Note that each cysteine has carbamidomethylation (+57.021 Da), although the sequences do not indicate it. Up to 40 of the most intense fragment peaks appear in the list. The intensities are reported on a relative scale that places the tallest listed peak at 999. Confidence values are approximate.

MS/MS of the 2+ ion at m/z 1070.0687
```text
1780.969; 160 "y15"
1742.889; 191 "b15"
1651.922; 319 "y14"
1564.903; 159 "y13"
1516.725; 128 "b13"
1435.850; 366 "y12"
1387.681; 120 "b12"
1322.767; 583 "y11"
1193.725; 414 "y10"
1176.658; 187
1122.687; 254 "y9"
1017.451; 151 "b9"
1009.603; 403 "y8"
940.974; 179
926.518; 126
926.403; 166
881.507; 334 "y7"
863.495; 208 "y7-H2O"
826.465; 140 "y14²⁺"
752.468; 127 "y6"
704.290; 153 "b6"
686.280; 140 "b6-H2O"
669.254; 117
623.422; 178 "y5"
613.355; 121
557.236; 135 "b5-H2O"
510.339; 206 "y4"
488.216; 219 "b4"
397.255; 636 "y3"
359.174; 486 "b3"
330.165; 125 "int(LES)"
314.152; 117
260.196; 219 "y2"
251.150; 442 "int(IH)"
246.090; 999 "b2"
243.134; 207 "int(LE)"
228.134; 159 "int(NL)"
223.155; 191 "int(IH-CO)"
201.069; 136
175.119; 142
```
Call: MNLESEIEALKEELIHLK
How sure: confident
Other contenders: none found
Modifications: none; Elemental formula: C94H159N23O31S; Theoretical neutral mass: 2138.1293 Da; Precursor mass error: -3.0 ppm; Matched intensity: 87%; Bond coverage: 15 of 17; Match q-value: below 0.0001; Organism: Dicentrarchus labrax; Precursor neutral mass: 2138.123 Da

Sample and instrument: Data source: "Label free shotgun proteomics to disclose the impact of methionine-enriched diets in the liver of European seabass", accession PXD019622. The analysed material came from Dicentrarchus labrax. Sample conditions: material: liver; time: 85 days of feeding. Digestion was done with trypsin. Mass spectrometer: Q Exactive.